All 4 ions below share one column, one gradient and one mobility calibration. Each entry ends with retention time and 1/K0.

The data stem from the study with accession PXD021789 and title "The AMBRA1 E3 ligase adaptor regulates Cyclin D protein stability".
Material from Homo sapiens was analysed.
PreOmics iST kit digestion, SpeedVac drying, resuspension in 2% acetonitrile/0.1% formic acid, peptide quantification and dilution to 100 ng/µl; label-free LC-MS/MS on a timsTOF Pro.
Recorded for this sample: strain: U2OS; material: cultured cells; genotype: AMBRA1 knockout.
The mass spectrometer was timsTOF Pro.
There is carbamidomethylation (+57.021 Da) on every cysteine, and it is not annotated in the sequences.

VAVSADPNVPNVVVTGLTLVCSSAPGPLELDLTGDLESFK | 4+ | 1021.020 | 44.0 min | 1.197
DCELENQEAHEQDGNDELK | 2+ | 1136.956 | 10.4 min | 1.216
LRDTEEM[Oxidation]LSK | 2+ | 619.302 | 4.1 min | 0.935
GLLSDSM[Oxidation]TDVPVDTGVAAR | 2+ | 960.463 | 20.3 min | 1.151